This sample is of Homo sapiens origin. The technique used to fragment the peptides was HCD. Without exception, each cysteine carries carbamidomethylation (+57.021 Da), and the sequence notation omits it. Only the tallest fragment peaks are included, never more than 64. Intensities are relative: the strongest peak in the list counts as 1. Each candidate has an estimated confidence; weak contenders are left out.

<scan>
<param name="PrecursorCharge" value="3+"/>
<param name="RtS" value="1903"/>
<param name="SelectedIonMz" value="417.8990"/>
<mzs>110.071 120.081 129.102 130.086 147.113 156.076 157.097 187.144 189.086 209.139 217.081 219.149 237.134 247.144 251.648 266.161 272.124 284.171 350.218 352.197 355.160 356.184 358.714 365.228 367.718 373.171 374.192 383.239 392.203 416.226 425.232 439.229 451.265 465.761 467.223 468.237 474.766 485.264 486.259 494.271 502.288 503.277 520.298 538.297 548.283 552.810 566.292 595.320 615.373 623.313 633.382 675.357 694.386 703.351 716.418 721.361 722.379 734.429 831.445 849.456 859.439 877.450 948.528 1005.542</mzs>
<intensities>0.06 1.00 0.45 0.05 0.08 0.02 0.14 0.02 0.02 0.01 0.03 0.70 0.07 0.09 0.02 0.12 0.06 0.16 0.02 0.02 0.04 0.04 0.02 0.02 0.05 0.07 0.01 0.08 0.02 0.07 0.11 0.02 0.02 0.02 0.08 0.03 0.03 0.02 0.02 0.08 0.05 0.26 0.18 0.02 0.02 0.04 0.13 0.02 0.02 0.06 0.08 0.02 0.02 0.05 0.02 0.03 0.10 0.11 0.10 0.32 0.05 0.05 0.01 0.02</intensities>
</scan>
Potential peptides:
- FVGVDTIHVHK - secure, 99%
Modifications: none
Chemical formula: C58H90N16O15
Monoisotopic mass: 1250.6772 Da
Mass error: -1.6 ppm
Bonds covered: 10 of 10
Measured neutral mass: 1250.675 Da
Residues whose order the peaks leave open: none
Annotation: 110.071 (immonium H), 120.081 (immonium F), 129.102 (y1-H2O), 130.086 (y1-NH3), 147.113 (y1), 157.097 (int. VG), 189.086 (int. DT-CO), 209.139 (int. HV-CO), 217.081 (int. DT), 219.149 (a2), 237.134 (int. HV), 247.144 (b2), 266.161 (y2-H2O), 272.124 (int. GVD), 284.171 (y2), 350.218 (int. IHV), 352.197 (int. TIH), 358.714 (y6-H2O^2), 365.228 (y3-H2O), 367.718 (y6^2), 373.171 (int. GVDT), 374.192 (int. HVH), 383.239 (y3), 416.226 (y7-H2O^2), 425.232 (y7^2), 451.265 (int. TIHV), 465.761 (y8-H2O^2), 467.223 (int. DTIH), 474.766 (y8^2), 494.271 (y9-H2O^2), 502.288 (y4-H2O), 503.277 (y9^2), 520.298 (y4), 552.810 (y10^2), 633.382 (y5), 716.418 (y6-H2O), 734.429 (y6), 831.445 (y7-H2O), 849.456 (y7), 948.528 (y8), 1005.542 (y9)